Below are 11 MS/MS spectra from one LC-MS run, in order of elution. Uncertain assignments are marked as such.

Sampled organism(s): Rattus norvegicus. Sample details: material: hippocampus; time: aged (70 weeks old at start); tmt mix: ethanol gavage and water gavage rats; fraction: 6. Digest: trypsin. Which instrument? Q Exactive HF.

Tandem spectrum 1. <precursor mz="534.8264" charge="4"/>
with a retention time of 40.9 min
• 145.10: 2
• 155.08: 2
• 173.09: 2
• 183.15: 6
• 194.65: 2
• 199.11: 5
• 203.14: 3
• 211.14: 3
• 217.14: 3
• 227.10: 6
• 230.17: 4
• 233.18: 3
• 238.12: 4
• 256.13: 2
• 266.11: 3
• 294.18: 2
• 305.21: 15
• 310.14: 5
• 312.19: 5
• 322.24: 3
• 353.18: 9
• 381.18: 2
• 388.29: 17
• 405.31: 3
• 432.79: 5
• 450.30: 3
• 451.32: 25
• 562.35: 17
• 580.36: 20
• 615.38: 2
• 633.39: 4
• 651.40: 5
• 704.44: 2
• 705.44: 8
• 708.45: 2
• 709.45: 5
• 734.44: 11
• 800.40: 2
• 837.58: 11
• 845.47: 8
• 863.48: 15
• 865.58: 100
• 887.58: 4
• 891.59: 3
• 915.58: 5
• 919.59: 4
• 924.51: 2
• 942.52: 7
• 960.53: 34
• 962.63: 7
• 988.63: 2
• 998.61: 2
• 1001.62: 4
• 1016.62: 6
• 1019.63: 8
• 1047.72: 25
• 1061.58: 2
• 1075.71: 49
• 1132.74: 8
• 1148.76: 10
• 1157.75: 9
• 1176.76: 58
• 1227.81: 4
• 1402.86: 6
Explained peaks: 155.08 = int. T[-18.0106]A, 183.15 = int. PI-CO, 199.11 = int. TP, 211.14 = int. PI, 227.10 = int. PE, 294.18 = int. PIT-H2O, 305.21 = intact tag, 310.14 = int. PET[-18.0106], 312.19 = int. PIT, 381.18 = int. PET[-18.0106]A, 451.32 = y1+, 562.35 = y2-H2O+, 580.36 = y2+, 633.39 = y3-H2O+, 651.40 = y3+, 734.44 = y4+, 837.58 = a2+, 845.47 = y5-H2O+, 863.48 = y5+, 865.58 = b2+, 942.52 = y6-H2O+, 960.53 = y6+, 962.63 = b3+, 1047.72 = a4+, 1061.58 = y7+, 1075.71 = b4+, 1148.76 = a5+, 1176.76 = b5+, 1402.86 = b7+
Leading candidate: [+304.2071]-QK[+304.2071]PITPET[-18.0106]AEK[+304.2071] (prob. 0.80) or another sequence or form (prob. 0.20)

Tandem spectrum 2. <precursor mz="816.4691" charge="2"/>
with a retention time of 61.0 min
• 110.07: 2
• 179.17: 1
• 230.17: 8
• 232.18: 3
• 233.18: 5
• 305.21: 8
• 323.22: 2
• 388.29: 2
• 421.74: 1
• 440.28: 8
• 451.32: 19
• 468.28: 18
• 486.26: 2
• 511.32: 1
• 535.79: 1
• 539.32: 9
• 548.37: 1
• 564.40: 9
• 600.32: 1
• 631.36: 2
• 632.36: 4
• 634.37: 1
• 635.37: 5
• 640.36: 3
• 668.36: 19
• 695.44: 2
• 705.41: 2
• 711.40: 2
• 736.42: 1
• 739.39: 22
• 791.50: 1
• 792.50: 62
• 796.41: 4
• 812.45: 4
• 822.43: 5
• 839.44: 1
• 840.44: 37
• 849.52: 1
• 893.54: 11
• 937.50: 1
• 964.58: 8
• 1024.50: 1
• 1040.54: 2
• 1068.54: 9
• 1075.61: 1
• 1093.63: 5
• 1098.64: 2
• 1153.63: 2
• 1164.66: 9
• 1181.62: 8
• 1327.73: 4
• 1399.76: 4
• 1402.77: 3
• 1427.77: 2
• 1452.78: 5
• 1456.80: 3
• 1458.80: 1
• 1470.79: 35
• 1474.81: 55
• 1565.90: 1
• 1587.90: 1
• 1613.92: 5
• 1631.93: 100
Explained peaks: 305.21 = intact tag, 440.28 = a1+, 451.32 = y1+, 468.28 = b1+, 511.32 = a2+, 539.32 = b2+, 564.40 = y2+, 640.36 = a3+, 668.36 = b3+, 695.44 = y3+, 711.40 = a4+, 739.39 = b4+, 792.50 = y4+, 812.45 = a5+, 822.43 = b5-H2O+, 840.44 = b5+, 893.54 = y5+, 937.50 = b6+, 964.58 = y6+, 1040.54 = a7+, 1068.54 = b7+, 1075.61 = y7-H2O+, 1093.63 = y7+, 1153.63 = a8+, 1164.66 = y8+, 1181.62 = b8+, 1631.93 = precursor+
Leading candidate: [+304.2071]-YAEATPMLK[+304.2071] (prob. 0.99)

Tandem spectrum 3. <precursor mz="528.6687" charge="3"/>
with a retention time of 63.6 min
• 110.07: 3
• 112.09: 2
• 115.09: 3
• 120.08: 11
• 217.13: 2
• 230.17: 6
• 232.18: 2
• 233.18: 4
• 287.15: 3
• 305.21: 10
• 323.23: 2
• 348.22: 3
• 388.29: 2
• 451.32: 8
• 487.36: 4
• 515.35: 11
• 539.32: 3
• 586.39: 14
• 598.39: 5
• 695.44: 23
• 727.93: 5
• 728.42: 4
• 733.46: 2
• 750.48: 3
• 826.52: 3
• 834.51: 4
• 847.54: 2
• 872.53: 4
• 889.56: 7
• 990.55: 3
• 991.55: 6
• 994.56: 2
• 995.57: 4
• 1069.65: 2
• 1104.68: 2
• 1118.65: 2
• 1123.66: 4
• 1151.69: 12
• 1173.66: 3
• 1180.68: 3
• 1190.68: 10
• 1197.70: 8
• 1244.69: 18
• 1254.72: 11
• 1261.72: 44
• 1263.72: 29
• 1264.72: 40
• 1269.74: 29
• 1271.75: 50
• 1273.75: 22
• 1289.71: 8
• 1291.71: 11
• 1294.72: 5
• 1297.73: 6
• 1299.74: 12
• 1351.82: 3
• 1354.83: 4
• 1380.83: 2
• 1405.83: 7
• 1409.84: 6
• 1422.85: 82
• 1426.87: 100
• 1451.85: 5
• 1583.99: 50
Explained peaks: 112.09 = imm(R-NH3), 120.08 = imm(F), 305.21 = intact tag, 348.22 = y3++, 451.32 = y1+, 487.36 = a2+, 515.35 = b2+, 586.39 = b3+, 598.39 = y2+, 695.44 = y3+, 733.46 = b4+, 834.51 = y4-NH3+, 872.53 = b5-NH3+, 889.56 = b5+, 1069.65 = y6+, 1583.99 = precursor+
Leading candidate: [+304.2071]-PIAFRPFK[+304.2071] (prob. 0.90)

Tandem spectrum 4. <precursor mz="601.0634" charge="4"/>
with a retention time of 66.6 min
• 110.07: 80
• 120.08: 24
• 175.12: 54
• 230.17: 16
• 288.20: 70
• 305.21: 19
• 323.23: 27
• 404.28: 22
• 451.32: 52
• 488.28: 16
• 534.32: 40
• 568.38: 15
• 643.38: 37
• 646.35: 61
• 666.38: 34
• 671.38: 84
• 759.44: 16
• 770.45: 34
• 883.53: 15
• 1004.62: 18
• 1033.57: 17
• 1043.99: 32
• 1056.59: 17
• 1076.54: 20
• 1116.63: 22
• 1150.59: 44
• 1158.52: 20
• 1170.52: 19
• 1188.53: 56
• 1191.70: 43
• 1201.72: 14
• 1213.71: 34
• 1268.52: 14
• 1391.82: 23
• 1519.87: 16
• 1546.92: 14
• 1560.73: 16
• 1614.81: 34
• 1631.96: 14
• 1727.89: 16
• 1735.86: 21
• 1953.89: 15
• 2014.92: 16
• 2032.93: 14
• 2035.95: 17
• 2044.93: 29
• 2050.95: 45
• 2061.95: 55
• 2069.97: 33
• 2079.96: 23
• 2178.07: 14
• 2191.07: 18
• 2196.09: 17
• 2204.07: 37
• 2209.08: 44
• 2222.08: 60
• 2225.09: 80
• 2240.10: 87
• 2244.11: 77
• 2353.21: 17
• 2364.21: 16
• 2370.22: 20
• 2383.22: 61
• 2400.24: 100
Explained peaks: 120.08 = imm(F), 175.12 = y1+, 288.20 = y2+, 305.21 = intact tag, 404.28 = b1+, 488.28 = y4+, 646.35 = y6+, 666.38 = b3+, 759.44 = y7+, 1076.54 = y10-NH3+, 1150.59 = y11+, 1735.86 = y13+
Leading candidate: [+304.2071]-VFDK[+304.2071]DGNGYISAAELR + a calcium ion in place of two protons (+37.947 Da) (site open) (prob. 0.90)

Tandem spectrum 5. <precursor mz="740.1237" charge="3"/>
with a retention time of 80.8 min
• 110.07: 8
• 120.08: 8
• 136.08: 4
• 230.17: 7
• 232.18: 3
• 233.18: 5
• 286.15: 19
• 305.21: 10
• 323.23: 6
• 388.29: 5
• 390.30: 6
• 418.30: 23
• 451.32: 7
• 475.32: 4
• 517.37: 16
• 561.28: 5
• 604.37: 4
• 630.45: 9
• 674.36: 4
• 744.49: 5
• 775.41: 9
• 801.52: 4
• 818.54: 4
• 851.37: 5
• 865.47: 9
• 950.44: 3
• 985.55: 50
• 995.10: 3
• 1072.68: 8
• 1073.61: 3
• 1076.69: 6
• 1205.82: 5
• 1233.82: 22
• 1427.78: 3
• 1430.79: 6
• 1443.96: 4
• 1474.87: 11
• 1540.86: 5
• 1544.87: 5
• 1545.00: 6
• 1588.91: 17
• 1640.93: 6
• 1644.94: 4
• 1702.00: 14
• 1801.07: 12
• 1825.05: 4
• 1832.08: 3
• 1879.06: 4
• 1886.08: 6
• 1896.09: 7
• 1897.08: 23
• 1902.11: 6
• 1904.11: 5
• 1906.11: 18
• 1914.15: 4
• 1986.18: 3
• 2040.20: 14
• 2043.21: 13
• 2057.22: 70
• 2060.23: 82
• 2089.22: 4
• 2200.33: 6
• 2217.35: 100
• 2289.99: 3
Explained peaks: 120.08 = imm(F), 286.15 = y2+, 305.21 = intact tag, 390.30 = a1+, 418.30 = b1+, 517.37 = b2+, 561.28 = y4+, 630.45 = b3+, 674.36 = y5+, 744.49 = b4+, 775.41 = y6+, 801.52 = b5+, 985.55 = y8+, 1205.82 = a6+, 1233.82 = b6+, 1443.96 = b8+, 1474.87 = y10+, 1545.00 = b9+, 1588.91 = y11+, 1702.00 = y12+, 1801.07 = y13+
Leading candidate: [+304.2071]-LVINGK[+304.2071]PITIFQE[-18.0106]R (prob. 0.85) or another sequence or form (prob. 0.15)

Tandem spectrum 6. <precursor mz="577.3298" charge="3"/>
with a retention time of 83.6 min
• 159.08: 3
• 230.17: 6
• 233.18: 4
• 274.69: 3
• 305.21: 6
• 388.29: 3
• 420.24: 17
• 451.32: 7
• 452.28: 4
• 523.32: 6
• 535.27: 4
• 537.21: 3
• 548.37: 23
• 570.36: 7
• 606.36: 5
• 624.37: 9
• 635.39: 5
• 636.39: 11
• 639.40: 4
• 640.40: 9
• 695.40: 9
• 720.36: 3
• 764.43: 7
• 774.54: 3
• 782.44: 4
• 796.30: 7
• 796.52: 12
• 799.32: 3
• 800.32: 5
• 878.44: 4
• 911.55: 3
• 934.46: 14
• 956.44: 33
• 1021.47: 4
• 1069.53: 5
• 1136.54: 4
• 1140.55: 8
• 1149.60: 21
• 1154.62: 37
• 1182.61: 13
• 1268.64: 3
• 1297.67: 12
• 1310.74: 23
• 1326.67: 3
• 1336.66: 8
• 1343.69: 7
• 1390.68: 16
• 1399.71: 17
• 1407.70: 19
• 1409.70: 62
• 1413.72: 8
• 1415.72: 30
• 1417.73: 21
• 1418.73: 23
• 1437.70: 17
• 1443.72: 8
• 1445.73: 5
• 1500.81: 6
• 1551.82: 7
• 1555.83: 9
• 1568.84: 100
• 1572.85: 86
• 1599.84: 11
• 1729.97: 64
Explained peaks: 274.69 = y2++, 305.21 = intact tag, 420.24 = b1+, 451.32 = y1+, 548.37 = y2+, 720.36 = b3+, 774.54 = y4+, 911.55 = y5+, 956.44 = b5+, 1069.53 = b6+, 1154.62 = a7+, 1182.61 = b7+, 1310.74 = y8+, 1729.97 = precursor+
Leading candidate: [+304.2071]-DWNVDLIPK[+304.2071] with a sodium ion in place of a proton (+21.982 Da) (unlocalised) (prob. 0.40) or another sequence or form (prob. 0.60)

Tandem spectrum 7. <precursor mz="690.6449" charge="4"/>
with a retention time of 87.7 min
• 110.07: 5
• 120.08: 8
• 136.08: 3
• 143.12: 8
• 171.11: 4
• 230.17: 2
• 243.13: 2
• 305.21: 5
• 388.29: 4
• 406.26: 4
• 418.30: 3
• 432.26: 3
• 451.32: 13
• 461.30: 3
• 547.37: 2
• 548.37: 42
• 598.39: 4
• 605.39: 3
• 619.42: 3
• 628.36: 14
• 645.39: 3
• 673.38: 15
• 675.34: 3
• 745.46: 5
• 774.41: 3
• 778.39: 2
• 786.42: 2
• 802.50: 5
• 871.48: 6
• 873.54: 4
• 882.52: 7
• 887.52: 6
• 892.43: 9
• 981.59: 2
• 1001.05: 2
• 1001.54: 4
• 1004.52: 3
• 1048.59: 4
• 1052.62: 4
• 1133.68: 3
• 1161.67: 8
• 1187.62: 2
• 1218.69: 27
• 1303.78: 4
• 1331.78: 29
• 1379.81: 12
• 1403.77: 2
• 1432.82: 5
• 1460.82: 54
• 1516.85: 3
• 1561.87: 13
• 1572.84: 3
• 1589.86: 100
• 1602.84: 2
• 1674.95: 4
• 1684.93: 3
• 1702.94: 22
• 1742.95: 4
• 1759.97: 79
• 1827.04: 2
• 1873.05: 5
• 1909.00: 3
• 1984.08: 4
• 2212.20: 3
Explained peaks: 120.08 = imm(F), 143.12 = int. LG-CO, 171.11 = int. LG, 243.13 = int. LE, 305.21 = intact tag, 451.32 = y1+, 548.37 = y2+, 628.36 = y3-NH3+, 645.39 = y3+, 871.48 = b13-H2O++, 887.52 = y5+, 1001.54 = b15++, 1048.59 = b6+, 1133.68 = a7+, 1161.67 = b7+, 1218.69 = b8+, 1303.78 = a9+, 1331.78 = b9+, 1432.82 = a10+, 1460.82 = b10+, 1561.87 = a11+, 1572.84 = b11-NH3+, 1589.86 = b11+, 1674.95 = a12+, 1684.93 = b12-H2O+, 1702.94 = b12+, 1742.95 = b13-NH3+, 1759.97 = b13+, 1873.05 = b14+, 1984.08 = b15-H2O+, 2212.20 = b17+
Leading candidate: [+304.2071]-RPFTQNLGLEELGIELD[-18.0106]PK[+304.2071] (prob. 0.85) or another sequence or form (prob. 0.15)

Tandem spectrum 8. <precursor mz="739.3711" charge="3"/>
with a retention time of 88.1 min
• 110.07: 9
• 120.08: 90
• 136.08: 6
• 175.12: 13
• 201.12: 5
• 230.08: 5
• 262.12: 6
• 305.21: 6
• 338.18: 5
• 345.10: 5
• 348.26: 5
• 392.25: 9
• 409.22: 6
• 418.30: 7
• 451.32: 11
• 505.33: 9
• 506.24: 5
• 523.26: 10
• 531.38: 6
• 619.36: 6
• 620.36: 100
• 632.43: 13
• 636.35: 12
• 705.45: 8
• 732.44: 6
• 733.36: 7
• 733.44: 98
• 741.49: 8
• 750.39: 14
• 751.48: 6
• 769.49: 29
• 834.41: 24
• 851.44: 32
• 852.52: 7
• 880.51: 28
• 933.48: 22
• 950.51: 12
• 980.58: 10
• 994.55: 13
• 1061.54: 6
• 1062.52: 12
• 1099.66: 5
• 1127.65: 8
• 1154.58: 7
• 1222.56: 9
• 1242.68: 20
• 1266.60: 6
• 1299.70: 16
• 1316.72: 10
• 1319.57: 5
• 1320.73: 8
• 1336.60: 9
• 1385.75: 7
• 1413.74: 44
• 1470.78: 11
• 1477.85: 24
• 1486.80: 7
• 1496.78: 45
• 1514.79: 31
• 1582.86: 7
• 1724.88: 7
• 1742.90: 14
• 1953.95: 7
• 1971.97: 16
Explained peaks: nothing assigned
Leading candidate: unidentified

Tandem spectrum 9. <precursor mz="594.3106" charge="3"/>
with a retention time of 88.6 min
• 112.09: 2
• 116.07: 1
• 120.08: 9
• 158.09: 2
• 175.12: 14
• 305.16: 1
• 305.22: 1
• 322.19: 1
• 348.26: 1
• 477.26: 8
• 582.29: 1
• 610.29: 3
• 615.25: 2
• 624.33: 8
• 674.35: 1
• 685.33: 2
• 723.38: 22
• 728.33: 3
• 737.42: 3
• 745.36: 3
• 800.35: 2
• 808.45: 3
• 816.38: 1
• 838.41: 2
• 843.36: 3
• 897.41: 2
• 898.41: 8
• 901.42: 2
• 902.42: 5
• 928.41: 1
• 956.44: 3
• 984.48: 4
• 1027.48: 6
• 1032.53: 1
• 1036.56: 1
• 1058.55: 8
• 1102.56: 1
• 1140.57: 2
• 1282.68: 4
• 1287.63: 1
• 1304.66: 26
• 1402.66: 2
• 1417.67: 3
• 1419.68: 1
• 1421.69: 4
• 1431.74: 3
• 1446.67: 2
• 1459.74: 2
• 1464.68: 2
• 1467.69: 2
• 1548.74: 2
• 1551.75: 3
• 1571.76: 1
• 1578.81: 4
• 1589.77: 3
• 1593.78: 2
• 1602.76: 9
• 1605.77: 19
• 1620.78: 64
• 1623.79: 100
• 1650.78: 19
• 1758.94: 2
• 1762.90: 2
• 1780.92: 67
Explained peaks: 112.09 = imm(R-NH3), 120.08 = imm(F), 158.09 = y1-NH3+, 175.12 = y1+, 305.16 = y2-NH3+, 305.22 = intact tag, 322.19 = y2+, 477.26 = b2+, 610.29 = y6+, 624.33 = b3+, 723.38 = y7+, 737.42 = b4+, 808.45 = b5+, 843.36 = y8-NH3+, 956.44 = y9-NH3+, 1027.48 = y10-NH3+, 1058.55 = b7+, 1140.57 = y11-NH3+, 1287.63 = y12-NH3+, 1304.66 = y12+, 1402.66 = y13-NH3+, 1419.68 = y13+, 1431.74 = a12+, 1459.74 = b12+, 1780.92 = precursor+
Leading candidate: [+304.2071]-GDFIALDLGGSSFR with a sodium ion in place of a proton (+21.982 Da) (unlocalised) (prob. 0.90)

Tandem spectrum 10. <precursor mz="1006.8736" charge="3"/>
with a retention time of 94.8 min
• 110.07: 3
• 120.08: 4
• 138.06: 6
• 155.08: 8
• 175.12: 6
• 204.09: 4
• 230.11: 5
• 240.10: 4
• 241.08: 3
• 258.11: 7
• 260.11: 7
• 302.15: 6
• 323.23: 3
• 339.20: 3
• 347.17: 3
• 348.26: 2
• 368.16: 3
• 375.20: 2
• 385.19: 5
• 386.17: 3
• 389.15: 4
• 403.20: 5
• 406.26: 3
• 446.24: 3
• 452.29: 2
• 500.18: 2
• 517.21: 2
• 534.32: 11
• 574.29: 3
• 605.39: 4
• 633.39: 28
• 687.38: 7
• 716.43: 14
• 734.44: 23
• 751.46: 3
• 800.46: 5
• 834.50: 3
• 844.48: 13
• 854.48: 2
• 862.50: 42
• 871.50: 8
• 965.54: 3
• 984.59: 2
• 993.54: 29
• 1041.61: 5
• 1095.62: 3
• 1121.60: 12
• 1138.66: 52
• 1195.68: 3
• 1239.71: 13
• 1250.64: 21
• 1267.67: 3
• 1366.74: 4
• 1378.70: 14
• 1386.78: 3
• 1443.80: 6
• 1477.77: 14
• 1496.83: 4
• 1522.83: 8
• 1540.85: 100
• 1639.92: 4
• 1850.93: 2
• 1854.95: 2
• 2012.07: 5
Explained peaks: 120.08 = imm(F), 155.08 = int. PG, 175.12 = y1+, 230.11 = int. TQ, 240.10 = int. QE-H2O, 258.11 = int. QE, 260.11 = int. QM, 302.15 = int. PGF, 339.20 = int. PGLA, 347.17 = y3+, 368.16 = int. QEQ-H2O, 386.17 = int. QEQ, 389.15 = int. MQE, 403.20 = int. PGFT, 406.26 = b1+, 446.24 = y4+, 452.29 = int. PGLAI, 517.21 = int. QMQE, 534.32 = b2+, 574.29 = y5+, 605.39 = a3+, 633.39 = b3+, 687.38 = y6+, 716.43 = b4-H2O+, 734.44 = b4+, 800.46 = y7+, 834.50 = a5+, 844.48 = b5-H2O+, 854.48 = y8-NH3+, 862.50 = b5+, 871.50 = y8+, 965.54 = a6+, 984.59 = y9+, 993.54 = b6+, 1041.61 = y10+, 1121.60 = b7+, 1138.66 = y11+, 1239.71 = y12+, 1250.64 = b8+, 1378.70 = b9+, 1386.78 = y13+, 1443.80 = y14+, 1477.77 = b10+, 1522.83 = y15-H2O+, 1540.85 = y15+, 1639.92 = y16+
Leading candidate: [+304.2071]-TQVTQMQEQVPGFTPGLAILQVGDR picked at isotope +1 (prob. 0.99)

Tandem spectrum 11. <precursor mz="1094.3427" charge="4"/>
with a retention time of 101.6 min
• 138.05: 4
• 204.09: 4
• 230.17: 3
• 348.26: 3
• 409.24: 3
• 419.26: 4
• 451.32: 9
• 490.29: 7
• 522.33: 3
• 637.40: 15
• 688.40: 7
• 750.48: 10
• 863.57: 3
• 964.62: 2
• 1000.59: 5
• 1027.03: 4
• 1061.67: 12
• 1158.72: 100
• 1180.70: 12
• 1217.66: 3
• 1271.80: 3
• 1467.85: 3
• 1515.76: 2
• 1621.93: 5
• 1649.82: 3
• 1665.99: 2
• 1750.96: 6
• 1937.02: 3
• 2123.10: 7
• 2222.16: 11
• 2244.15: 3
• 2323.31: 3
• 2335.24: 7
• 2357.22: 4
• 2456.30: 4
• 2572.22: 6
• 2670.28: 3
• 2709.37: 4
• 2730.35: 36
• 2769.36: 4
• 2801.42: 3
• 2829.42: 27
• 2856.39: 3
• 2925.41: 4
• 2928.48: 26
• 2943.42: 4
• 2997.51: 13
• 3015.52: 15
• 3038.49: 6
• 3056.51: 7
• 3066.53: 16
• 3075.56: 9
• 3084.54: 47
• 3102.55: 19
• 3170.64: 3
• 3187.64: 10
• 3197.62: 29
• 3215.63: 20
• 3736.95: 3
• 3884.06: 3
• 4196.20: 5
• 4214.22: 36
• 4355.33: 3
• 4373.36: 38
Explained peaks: nothing assigned
Leading candidate: unknown